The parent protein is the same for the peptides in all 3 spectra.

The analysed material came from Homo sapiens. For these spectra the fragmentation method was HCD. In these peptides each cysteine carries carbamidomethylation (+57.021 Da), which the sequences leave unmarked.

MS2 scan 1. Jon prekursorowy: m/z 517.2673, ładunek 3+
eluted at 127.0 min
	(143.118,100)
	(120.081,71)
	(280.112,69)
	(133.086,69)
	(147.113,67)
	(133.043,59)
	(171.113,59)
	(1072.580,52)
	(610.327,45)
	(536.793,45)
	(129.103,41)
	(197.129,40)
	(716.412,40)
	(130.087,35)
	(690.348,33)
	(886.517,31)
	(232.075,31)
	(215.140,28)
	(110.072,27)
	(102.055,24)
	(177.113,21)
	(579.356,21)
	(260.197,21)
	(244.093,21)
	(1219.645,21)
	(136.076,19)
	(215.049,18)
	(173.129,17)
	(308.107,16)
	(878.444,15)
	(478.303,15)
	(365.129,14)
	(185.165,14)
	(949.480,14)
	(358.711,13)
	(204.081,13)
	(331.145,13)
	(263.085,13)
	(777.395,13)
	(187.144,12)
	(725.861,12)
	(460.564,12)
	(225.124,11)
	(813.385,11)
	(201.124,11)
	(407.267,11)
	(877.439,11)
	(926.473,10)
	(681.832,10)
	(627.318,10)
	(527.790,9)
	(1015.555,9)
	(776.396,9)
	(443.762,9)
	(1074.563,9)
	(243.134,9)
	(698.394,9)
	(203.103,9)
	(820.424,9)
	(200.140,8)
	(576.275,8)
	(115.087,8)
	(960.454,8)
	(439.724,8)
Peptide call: VACFGEGIHTAFLK - 99%
Fragment ions:
	(143.118,100) (a2)
	(120.081,71) (immonium F)
	(280.112,69) (internal CF-CO)
	(133.086,69) (?)
	(147.113,67) (y1)
	(133.043,59) (immonium C(cam))
	(171.113,59) (b2)
	(1072.580,52) (y10)
	(610.327,45) (y11²⁺)
	(536.793,45) (y10²⁺)
	(129.103,41) (y1-H2O)
	(197.129,40) (?)
	(716.412,40) (y6)
	(130.087,35) (y1-NH3)
	(690.348,33) (y12²⁺)
	(886.517,31) (y8)
	(232.075,31) (internal AC)
	(215.140,28) (?)
	(110.072,27) (immonium H)
	(102.055,24) (immonium E)
	(177.113,21) (?)
	(579.356,21) (y5)
	(260.197,21) (y2)
	(244.093,21) (internal GEG)
	(1219.645,21) (y11)
	(136.076,19) (?)
	(215.049,18) (?)
	(173.129,17) (?)
	(308.107,16) (internal CF)
	(878.444,15) (?)
	(478.303,15) (y4)
	(365.129,14) (internal CFG)
	(185.165,14) (?)
	(949.480,14) (?)
	(358.711,13) (y6²⁺)
	(204.081,13) (internal AC-CO)
	(331.145,13) (b3)
	(263.085,13) (?)
	(777.395,13) (?)
	(187.144,12) (?)
	(725.861,12) (y13²⁺)
	(460.564,12) (y12³⁺)
	(225.124,11) (?)
	(813.385,11) (?)
	(201.124,11) (?)
	(407.267,11) (y3)
	(877.439,11) (?)
	(926.473,10) (?)
	(681.832,10) (y12-NH3²⁺)
	(627.318,10) (?)
	(527.790,9) (y10-H2O²⁺)
	(1015.555,9) (y9)
	(776.396,9) (?)
	(443.762,9) (y8²⁺)
	(1074.563,9) (?)
	(243.134,9) (?)
	(698.394,9) (y6-H2O)
	(203.103,9) (?)
	(820.424,9) (?)
	(200.140,8) (?)
	(576.275,8) (?)
	(115.087,8) (?)
	(960.454,8) (?)
	(439.724,8) (?)

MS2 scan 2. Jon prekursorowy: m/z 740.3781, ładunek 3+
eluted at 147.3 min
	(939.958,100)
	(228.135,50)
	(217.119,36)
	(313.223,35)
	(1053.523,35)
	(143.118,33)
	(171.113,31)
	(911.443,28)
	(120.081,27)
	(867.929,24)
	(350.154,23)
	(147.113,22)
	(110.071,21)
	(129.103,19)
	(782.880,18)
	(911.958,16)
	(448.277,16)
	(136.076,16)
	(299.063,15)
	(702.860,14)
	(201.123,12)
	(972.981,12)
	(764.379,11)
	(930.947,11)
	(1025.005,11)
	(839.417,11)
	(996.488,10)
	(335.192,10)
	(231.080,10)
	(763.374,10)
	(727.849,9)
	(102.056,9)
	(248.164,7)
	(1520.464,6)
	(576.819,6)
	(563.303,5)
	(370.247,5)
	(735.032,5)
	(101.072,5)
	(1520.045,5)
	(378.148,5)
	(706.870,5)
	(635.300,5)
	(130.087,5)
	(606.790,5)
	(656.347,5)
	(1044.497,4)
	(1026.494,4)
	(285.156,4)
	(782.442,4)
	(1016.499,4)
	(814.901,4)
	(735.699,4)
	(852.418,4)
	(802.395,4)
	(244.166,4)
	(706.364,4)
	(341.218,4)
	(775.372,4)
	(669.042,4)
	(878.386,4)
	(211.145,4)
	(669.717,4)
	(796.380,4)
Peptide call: LGGLGSGICPNRETLMDLSTK - 99%
Fragment ions:
	(939.958,100) (y17²⁺)
	(228.135,50) (b3)
	(217.119,36) (?)
	(313.223,35) (a4)
	(1053.523,35) (y20²⁺)
	(143.118,33) (a2)
	(171.113,31) (b2)
	(911.443,28) (y16²⁺)
	(120.081,27) (?)
	(867.929,24) (y15²⁺)
	(350.154,23) (?)
	(147.113,22) (y1)
	(110.071,21) (?)
	(129.103,19) (y1-H2O)
	(782.880,18) (y13²⁺)
	(911.958,16) (?)
	(448.277,16) (y4)
	(136.076,16) (?)
	(299.063,15) (?)
	(702.860,14) (y12²⁺)
	(201.123,12) (internal LS)
	(972.981,12) (?)
	(764.379,11) (?)
	(930.947,11) (y17-H2O²⁺)
	(1025.005,11) (y19²⁺)
	(839.417,11) (y14²⁺)
	(996.488,10) (y18²⁺)
	(335.192,10) (y3)
	(231.080,10) (?)
	(763.374,10) (?)
	(727.849,9) (?)
	(102.056,9) (immonium E)
	(248.164,7) (y2)
	(1520.464,6) (?)
	(576.819,6) (?)
	(563.303,5) (y5)
	(370.247,5) (?)
	(735.032,5) (?)
	(101.072,5) (?)
	(1520.045,5) (?)
	(378.148,5) (?)
	(706.870,5) (?)
	(635.300,5) (?)
	(130.087,5) (y1-NH3)
	(606.790,5) (?)
	(656.347,5) (?)
	(1044.497,4) (?)
	(1026.494,4) (b11)
	(285.156,4) (internal GGLG)
	(782.442,4) (?)
	(1016.499,4) (y19-NH3²⁺)
	(814.901,4) (?)
	(735.699,4) (?)
	(852.418,4) (?)
	(802.395,4) (?)
	(244.166,4) (?)
	(706.364,4) (?)
	(341.218,4) (b4)
	(775.372,4) (?)
	(669.042,4) (?)
	(878.386,4) (?)
	(211.145,4) (?)
	(669.717,4) (?)
	(796.380,4) (?)

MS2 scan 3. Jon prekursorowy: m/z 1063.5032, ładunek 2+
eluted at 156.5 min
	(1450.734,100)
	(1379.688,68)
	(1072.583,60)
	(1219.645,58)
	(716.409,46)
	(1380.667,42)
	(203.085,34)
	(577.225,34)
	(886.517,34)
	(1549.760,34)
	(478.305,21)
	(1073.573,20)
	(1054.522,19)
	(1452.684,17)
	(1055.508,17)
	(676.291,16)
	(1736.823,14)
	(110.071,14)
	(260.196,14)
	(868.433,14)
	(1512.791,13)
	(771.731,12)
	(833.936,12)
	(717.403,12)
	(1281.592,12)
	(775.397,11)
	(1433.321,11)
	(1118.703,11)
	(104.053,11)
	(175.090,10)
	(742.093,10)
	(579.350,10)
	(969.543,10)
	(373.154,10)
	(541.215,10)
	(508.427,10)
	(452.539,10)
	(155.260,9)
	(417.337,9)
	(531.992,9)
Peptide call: MASTGEVACFGEGIHTAFLK - 99%
Fragment ions:
	(1450.734,100) (y13)
	(1379.688,68) (y12)
	(1072.583,60) (y10)
	(1219.645,58) (y11)
	(716.409,46) (y6)
	(1380.667,42) (?)
	(203.085,34) (b2)
	(577.225,34) (b6)
	(886.517,34) (y8)
	(1549.760,34) (y14)
	(478.305,21) (y4)
	(1073.573,20) (?)
	(1054.522,19) (?)
	(1452.684,17) (?)
	(1055.508,17) (?)
	(676.291,16) (b7)
	(1736.823,14) (?)
	(110.071,14) (immonium H)
	(260.196,14) (y2)
	(868.433,14) (y16²⁺)
	(1512.791,13) (?)
	(771.731,12) (?)
	(833.936,12) (?)
	(717.403,12) (?)
	(1281.592,12) (?)
	(775.397,11) (y14²⁺)
	(1433.321,11) (?)
	(1118.703,11) (?)
	(104.053,11) (immonium M)
	(175.090,10) (a2)
	(742.093,10) (?)
	(579.350,10) (y5)
	(969.543,10) (?)
	(373.154,10) (b4-H2O)
	(541.215,10) (?)
	(508.427,10) (?)
	(452.539,10) (?)
	(155.260,9) (?)
	(417.337,9) (?)
	(531.992,9) (?)

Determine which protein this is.
Carbamoyl-phosphate synthase [ammonia], mitochondrial (CPS1, P31327).

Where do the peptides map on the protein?
LGGLGSGICPNRETLMDLSTK (592-612), MASTGEVACFGEGIHTAFLK (1329-1348), VACFGEGIHTAFLK (1335-1348).

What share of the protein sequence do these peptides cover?
Of the 1500 residues in the protein, the peptides cover 41, or 3%.